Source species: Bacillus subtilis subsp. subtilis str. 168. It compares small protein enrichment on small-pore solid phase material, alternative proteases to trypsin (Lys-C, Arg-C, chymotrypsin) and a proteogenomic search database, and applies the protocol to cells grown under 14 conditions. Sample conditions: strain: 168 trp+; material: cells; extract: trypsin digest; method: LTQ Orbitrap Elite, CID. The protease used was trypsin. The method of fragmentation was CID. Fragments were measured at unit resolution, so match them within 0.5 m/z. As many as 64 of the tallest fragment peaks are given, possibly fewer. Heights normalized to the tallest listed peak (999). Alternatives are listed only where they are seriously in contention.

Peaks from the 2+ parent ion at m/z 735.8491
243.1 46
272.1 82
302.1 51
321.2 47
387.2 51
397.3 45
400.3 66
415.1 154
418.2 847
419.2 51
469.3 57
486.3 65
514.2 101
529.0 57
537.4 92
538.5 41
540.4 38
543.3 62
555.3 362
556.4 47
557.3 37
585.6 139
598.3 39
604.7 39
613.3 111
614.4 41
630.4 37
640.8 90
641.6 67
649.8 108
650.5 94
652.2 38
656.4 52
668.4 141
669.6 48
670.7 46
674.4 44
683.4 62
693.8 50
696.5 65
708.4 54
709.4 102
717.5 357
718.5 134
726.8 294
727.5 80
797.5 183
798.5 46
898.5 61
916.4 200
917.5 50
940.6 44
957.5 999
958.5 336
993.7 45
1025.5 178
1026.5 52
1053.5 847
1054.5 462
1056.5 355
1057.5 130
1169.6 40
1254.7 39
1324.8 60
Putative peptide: GDELVC[Carbamidomethyl]ELHPSSK
ID confidence: 0.99
Modified residues: carbamidomethylation on C6
Theoretical neutral mass: 1469.6820 Da
Precursor error: +1.1 ppm
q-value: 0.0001
Order taken from the database: G1-D2, S11-K13
Fragment annotation: 321.2 -> y3, 418.2 -> y4, 555.3 -> y5, 668.4 -> y6, 797.5 -> y7, 957.5 -> y8, 1056.5 -> y9, 1169.6 -> y10, 585.6 -> y10++, 649.8 -> y11++, 302.1 -> b3, 415.1 -> b4, 514.2 -> b5, 674.4 -> b6, 916.4 -> b8, 1053.5 -> b9, 400.3 -> y4-H2O, 537.4 -> y5-H2O, 640.8 -> y11-H2O++, 397.3 -> b4-H2O, 656.4 -> b6-H2O, 898.5 -> b8-H2O, 387.2 -> a4, 486.3 -> a5, 1025.5 -> a9, 726.8 -> precursor-H2O++, 419.2 -> y4 13C, 538.5 -> y5-H2O 13C, 556.4 -> y5 13C, 669.6 -> y6 13C, 798.5 -> y7 13C, 917.5 -> b8 13C, 958.5 -> y8 13C, 1054.5 -> b9 13C, 1057.5 -> y9 13C